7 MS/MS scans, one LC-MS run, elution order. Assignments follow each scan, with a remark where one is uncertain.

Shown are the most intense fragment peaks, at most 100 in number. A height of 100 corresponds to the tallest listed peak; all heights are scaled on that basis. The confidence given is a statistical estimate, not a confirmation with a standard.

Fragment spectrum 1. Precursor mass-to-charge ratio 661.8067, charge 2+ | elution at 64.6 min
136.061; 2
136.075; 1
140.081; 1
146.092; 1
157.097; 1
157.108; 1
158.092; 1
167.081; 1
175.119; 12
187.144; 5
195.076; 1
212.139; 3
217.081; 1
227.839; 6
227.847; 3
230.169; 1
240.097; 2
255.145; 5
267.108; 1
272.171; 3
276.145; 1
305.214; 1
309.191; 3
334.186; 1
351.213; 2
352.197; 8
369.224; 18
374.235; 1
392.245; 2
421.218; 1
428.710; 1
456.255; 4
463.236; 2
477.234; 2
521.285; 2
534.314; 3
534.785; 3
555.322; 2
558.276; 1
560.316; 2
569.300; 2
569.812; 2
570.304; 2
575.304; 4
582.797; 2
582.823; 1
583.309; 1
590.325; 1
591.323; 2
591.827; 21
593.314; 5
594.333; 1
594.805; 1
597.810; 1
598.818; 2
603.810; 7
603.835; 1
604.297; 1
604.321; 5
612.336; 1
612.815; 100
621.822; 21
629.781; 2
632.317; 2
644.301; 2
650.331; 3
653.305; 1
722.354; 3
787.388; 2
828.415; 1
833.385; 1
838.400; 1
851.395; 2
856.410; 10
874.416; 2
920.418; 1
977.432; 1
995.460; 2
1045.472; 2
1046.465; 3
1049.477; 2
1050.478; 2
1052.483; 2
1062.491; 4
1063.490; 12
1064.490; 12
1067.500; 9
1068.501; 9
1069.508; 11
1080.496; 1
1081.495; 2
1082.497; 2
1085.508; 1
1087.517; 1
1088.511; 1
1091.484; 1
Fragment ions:
175.12: y1 +R
272.17: y2 +P
369.22: y3 +P
392.25: b1 +(+304.21)-S
521.29: b2 +E
650.33: b3 +E
787.39: b4 +H
157.11: y1-H2O
158.09: y1-NH3
255.15: y2-NH3
351.21: y3-H2O
352.20: y3-NH3
575.30: y5-H3PO4
833.39: y7-H3PO4
632.32: b3-H2O
856.41: b5-H3PO4
428.71: b5-H3PO4^2
477.23: b6-H3PO4^2
612.82: precursor-H3PO4^2
267.11: int. EH
305.21: cleaved tag
Rank 1: (+304.21)-SEEHS(+79.97)PPR (prob. 0.80); or (+304.21)-S(+79.97)EEHSPPR (prob. 0.20)

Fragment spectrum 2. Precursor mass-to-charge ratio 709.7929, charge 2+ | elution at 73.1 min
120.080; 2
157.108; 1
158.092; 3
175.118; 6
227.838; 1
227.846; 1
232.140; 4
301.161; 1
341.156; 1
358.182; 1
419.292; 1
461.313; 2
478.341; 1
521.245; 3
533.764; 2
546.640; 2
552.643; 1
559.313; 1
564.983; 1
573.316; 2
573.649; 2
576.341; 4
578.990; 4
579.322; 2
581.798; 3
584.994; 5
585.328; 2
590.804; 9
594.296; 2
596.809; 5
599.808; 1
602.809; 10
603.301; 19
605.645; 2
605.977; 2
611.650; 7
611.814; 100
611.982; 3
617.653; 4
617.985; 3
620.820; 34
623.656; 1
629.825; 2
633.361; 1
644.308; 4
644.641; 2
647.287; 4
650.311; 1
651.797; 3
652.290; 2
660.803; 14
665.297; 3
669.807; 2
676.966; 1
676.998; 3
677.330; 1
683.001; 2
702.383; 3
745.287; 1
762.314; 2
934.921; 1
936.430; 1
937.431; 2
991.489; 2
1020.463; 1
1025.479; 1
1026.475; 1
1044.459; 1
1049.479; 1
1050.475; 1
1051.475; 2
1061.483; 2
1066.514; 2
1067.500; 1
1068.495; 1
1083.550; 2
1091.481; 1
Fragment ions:
175.12: y1 +R
232.14: y2 +G
461.31: b1 +(+304.21)-R
576.34: b2 +D
633.36: b3 +G
157.11: y1-H2O
158.09: y1-NH3
301.16: y3-H3PO4
358.18: y4-H3PO4
521.25: y5-H3PO4
559.31: b2-NH3
702.38: b4-H3PO4
660.80: precursor-H3PO4^2
Rank 1: (+304.21)-RDGS(+79.97)YGS(+79.97)GR (prob. 0.90)
Chemical formula: C45[13C]7H86N16[15N]2O24P2
Matched intensity: 13%
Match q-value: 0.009

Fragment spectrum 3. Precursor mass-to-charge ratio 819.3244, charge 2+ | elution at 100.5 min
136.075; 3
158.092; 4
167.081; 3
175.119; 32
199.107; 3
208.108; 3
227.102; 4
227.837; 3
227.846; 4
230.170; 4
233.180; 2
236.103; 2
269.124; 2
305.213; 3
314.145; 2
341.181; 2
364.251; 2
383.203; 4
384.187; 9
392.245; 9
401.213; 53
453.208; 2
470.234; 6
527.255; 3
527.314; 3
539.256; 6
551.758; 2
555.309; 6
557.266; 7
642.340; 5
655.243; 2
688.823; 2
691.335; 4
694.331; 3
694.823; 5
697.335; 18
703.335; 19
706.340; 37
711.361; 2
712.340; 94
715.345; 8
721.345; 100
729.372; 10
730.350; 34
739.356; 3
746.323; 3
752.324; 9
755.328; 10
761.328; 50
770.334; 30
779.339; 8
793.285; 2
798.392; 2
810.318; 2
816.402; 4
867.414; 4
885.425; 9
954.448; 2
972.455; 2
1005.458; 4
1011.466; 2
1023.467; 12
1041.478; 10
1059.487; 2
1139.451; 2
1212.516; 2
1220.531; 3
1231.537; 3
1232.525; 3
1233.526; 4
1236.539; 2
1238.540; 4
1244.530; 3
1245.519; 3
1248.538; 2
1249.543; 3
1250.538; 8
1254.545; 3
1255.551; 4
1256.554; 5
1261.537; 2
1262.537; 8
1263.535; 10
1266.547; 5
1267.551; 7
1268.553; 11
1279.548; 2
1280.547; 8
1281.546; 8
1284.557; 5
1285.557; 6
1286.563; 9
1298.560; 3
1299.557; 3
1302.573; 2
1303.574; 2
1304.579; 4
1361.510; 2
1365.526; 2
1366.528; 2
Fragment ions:
175.12: y1 +R
401.21: y3 +PE
655.24: y5 +SS(+79.97)
392.25: b1 +(+304.21)-S
555.31: b2 +Y
642.34: b3 +S
729.37: b4 +S
816.40: b5 +S
158.09: y1-NH3
383.20: y3-H2O
384.19: y3-NH3
470.23: y4-H3PO4
557.27: y5-H3PO4
711.36: b4-H2O
798.39: b5-H2O
885.43: b6-H3PO4
972.46: b7-H3PO4
1139.45: b8-H3PO4
364.25: a1
527.31: a2
770.33: precursor-H3PO4^2
810.32: precursor-H2O^2
136.08: imm. Y
305.21: cleaved tag
Rank 1: (+304.21)-SYSSSS(+79.97)SS(+79.97)PER (prob. 0.90); or (+304.21)-SYSSS(+79.97)SSS(+79.97)PER (prob. 0.05)
Chemical formula: C54[13C]7H99N15[15N]2O31P2
Matched intensity: 25%

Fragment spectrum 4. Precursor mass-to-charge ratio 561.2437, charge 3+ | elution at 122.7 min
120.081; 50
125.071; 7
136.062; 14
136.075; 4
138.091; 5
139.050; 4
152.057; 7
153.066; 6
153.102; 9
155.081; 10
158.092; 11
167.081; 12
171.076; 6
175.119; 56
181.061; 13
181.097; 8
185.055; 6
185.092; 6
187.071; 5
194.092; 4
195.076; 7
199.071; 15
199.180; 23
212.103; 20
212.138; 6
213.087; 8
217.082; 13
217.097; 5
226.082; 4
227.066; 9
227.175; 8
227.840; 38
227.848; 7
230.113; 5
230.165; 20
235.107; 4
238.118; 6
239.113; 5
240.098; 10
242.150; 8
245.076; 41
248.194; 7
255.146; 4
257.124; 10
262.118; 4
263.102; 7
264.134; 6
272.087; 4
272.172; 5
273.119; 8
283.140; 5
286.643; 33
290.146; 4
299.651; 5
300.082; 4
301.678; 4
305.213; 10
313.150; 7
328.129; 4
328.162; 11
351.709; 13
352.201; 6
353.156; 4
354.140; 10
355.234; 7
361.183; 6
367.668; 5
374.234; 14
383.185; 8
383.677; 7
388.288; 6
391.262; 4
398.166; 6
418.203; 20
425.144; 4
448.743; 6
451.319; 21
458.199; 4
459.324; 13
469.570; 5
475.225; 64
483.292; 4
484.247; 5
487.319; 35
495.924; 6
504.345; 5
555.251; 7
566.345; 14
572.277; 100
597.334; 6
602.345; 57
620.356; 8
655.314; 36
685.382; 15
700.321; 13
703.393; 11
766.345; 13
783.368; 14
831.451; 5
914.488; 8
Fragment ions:
175.12: y1 +R
290.15: y2 +D
361.18: y3 +A
181.10: y3^2
418.20: y4 +G
475.23: y5 +G
238.12: y5^2
572.28: y6 +P
286.64: y6^2
700.32: b3 +(+304.21)-S(+79.97)ID
158.09: y1-NH3
273.12: y2-NH3
458.20: y5-NH3
655.31: y7-H3PO4
328.16: y7-H3PO4^2
487.32: b2-H3PO4
602.35: b3-H3PO4
703.39: b4-H3PO4
831.45: b5-H3PO4
155.08: int. PG
187.07: int. AD
199.07: int. DT-H2O
212.10: int. PGG
217.08: int. DT
230.11: int. TQ
283.14: int. PGGA
398.17: int. PGGAD
305.21: cleaved tag
Rank 1: (+304.21)-S(+79.97)IDTQT(+79.97)PGGADR (prob. 0.99)
Chemical formula: C56[13C]7H107N17[15N]2O30P2
Matched intensity: 46%

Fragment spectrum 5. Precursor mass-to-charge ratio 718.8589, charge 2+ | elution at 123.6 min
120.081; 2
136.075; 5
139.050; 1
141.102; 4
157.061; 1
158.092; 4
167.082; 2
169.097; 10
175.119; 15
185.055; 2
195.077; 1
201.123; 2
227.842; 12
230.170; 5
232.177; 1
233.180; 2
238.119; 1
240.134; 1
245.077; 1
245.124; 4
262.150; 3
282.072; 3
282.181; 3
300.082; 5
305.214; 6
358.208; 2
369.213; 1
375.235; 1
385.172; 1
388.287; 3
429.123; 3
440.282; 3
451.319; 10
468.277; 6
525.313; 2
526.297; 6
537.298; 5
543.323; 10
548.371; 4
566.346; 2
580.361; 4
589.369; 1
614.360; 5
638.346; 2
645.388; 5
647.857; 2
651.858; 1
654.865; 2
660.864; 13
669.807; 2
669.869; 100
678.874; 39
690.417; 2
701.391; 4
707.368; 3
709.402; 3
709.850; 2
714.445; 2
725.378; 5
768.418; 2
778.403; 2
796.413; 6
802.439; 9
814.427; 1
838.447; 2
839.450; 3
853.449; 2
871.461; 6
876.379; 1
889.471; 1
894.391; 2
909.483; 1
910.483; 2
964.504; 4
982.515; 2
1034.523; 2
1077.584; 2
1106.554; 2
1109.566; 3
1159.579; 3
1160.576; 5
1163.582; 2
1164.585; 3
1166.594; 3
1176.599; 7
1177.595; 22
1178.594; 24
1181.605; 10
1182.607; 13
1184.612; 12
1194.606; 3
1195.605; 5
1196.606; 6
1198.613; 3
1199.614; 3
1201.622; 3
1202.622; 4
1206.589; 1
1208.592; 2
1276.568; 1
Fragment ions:
175.12: y1 +R
262.15: y2 +S
375.24: y3 +I
543.32: y5 +PA
614.36: y6 +A
701.39: y7 +S
802.44: y8 +T
468.28: b1 +(+304.21)-Y
894.39: b5
158.09: y1-NH3
245.12: y2-NH3
358.21: y3-NH3
525.31: y5-H2O
526.30: y5-NH3
871.46: y9-H3PO4
537.30: b2-H3PO4
638.35: b3-H3PO4
725.38: b4-H3PO4
796.41: b5-H3PO4
876.38: b5-H2O
964.50: b7-H3PO4
1077.58: b8-H3PO4
440.28: a1
669.87: precursor-H3PO4^2
709.85: precursor-H2O^2
240.13: int. APA
282.18: int. PAI
369.21: int. PAIS
136.08: imm. Y
305.21: cleaved tag
Rank 1: (+304.21)-YS(+79.97)TSAPAISR (prob. 0.99)
Chemical formula: C53[13C]7H99N14[15N]2O22P
Matched intensity: 42%

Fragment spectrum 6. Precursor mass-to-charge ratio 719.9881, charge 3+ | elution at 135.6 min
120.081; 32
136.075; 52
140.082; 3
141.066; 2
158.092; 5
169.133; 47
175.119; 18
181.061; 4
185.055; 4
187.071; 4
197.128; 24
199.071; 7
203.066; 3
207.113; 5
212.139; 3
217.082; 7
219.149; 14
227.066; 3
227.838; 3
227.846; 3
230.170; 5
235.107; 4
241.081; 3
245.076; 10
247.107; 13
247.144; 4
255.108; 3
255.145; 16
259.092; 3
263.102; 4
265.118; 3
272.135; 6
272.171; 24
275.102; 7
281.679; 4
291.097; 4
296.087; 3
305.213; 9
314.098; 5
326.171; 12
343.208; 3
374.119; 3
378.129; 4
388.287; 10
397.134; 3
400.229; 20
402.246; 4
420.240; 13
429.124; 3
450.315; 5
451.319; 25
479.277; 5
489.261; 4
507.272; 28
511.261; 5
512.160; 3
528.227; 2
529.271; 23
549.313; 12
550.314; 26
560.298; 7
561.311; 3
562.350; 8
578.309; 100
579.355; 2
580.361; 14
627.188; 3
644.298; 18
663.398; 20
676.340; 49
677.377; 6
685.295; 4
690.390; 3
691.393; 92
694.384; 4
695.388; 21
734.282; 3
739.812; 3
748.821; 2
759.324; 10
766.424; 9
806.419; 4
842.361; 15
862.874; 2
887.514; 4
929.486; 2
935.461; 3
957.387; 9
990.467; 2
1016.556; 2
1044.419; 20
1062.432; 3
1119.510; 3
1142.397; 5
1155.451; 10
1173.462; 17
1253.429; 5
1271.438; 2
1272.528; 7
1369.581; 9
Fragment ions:
175.12: y1 +R
272.17: y2 +P
343.21: y3 +A
400.23: y4 +G
529.27: y5 +E
644.30: y6 +D
759.32: y7 +D
1142.40: y10 +SDT(+79.97)
1271.44: y11 +E
734.28: y13^2 +PV
420.24: b1 +(+304.21)-D
507.27: b2 +S
578.31: b3 +A
691.39: b4 +I
887.51: b6 +PV
1016.56: b7 +E
158.09: y1-NH3
255.15: y2-NH3
511.26: y5-H2O
842.36: y8-H3PO4
957.39: y9-H3PO4
1044.42: y10-H3PO4
1173.46: y11-H3PO4
1253.43: y11-H2O
1272.53: y12-H3PO4
1369.58: y13-H3PO4
685.30: y13-H3PO4^2
489.26: b2-H2O
560.30: b3-H2O
479.28: a2
550.31: a3
663.40: a4
169.13: int. PV-CO
185.06: int. SD-H2O
187.07: int. EG
197.13: int. PV
199.07: int. ES-H2O
203.07: int. SD
217.08: int. ES
227.07: int. DE-H2O
245.08: int. DE
326.17: int. PVE
528.23: int. PVESD
305.21: cleaved tag
Rank 1: (+304.21)-DSAIPVESDT(+79.97)DDEGAPR (prob. 0.98)
Chemical formula: C79[13C]7H138N21[15N]2O39P
Matched intensity: 62%

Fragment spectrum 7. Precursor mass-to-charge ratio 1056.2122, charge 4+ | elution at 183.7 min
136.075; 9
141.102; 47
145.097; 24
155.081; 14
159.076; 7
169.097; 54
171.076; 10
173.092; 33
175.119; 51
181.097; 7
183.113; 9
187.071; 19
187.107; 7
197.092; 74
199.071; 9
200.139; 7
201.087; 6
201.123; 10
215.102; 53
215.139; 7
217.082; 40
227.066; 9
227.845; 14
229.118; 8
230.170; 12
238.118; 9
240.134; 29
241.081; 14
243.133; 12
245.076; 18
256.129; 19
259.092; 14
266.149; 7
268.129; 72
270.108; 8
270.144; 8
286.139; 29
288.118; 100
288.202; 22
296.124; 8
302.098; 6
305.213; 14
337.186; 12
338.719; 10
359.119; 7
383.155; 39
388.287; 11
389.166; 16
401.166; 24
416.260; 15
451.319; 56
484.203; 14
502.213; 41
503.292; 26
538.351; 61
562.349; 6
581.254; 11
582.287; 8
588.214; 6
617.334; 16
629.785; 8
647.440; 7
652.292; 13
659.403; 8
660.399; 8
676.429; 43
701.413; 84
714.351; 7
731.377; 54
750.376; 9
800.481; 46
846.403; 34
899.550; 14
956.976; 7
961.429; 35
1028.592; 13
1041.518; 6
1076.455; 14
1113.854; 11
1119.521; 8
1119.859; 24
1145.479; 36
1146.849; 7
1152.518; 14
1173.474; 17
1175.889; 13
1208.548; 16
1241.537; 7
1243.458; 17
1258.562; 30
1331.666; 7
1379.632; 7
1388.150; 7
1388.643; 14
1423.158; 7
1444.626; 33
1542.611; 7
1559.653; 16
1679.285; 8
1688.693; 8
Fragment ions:
175.12: y1 +R
288.20: y2 +I
416.26: y3 +Q
503.29: y4 +S
617.33: y5 +N
731.38: y6 +N
846.40: y7 +D
961.43: y8 +D
1076.46: y9 +D
1243.46: y10 +S(+79.97)
1542.61: y13 +GEI
215.10: b2 +(+42.01)-AT
286.14: b3 +A
401.17: b4 +D
502.21: b5 +T
714.35: y6-NH3
1145.48: y10-H3PO4
1258.56: y11-H3PO4
629.79: y11-H3PO4^2
1444.63: y13-H3PO4
1559.65: y14-H3PO4
1388.15: y22-H3PO4^2
197.09: b2-H2O
268.13: b3-H2O
383.16: b4-H2O
484.20: b5-H2O
581.25: b6-H2O
652.29: b7-H2O
187.11: a2
141.10: int. PA-CO
145.10: int. TA-CO
155.08: int. TA-H2O
159.08: int. AS
169.10: int. PA
173.09: int. TA
187.07: int. AD
199.07: int. DT-H2O
215.14: int. EL-CO
217.08: int. DT
227.07: int. ED-H2O
238.12: int. PAS-H2O
240.13: int. APA
241.08: int. EE-H2O
243.13: int. EL
245.08: int. ED
256.13: int. PAS
259.09: int. EE
266.15: int. PAP
270.11: int. TAD-H2O
270.14: int. TPA
288.12: int. TAD
302.10: int. EDG
337.19: int. PAPA
389.17: int. TADT
562.35: int. K(+304.21)E
659.40: int. PK(+304.21)E
305.21: cleaved tag
1388.64: y22-H3PO4^2 13C
Rank 1: (+42.01)-ATADTPAPASSGLS(+79.97)PK(+304.21)EEGELEDGEIS(+79.97)DDDNNSQIR (prob. 0.65); or (+42.01)-ATADTPAPAS(+79.97)SGLSPK(+304.21)EEGELEDGEIS(+79.97)DDDNNSQIR (prob. 0.15); or (+42.01)-ATADTPAPASS(+79.97)GLSPK(+304.21)EEGELEDGEIS(+79.97)DDDNNSQIR (prob. 0.15)

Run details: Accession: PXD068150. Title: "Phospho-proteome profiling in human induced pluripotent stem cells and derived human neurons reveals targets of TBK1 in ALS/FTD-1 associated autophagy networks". Taxon: Homo sapiens. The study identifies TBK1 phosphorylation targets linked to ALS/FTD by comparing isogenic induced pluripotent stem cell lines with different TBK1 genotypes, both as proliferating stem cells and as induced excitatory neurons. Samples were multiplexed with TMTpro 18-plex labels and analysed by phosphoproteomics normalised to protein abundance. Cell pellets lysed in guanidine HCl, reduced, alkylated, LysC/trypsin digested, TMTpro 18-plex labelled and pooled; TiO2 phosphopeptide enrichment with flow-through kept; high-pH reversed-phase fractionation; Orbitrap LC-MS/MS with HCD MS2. The proteins were cleaved with trypsin. Which fragmentation method? HCD.